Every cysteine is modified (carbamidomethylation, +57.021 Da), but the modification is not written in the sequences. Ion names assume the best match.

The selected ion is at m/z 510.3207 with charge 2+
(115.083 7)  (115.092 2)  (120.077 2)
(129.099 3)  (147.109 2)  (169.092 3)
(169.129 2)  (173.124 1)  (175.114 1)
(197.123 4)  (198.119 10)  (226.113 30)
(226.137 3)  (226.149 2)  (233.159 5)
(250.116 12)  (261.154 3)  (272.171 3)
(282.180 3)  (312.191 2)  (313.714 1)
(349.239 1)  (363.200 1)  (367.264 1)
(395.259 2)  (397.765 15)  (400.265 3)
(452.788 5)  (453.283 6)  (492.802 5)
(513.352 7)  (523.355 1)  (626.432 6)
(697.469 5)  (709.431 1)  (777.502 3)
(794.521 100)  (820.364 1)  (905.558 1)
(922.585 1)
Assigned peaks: 272.171 (y2), 282.180 (internal-PAI), 349.239 (y6^2+), 397.765 (y7^2+), 400.265 (y3), 453.283 (y8-NH3^2+), 513.352 (y4), 523.355 (internal-PAILK), 626.432 (y5), 697.469 (y6), 777.502 (y7-NH3), 794.521 (y7), 905.558 (y8-NH3), 922.585 (y8)
Top hit: PQPAILKPR
Posterior probability: 0.99
Modified residues: none | Molecular formula: C47H82N14O11 | Monoisotopic mass: 1018.6287 Da | Precursor error: -1.9 ppm | Bonds covered: 7 of 8 | Residues the ladder does not order: P8-R9

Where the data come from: Origin (species): Homo sapiens. Fragmentation = HCD.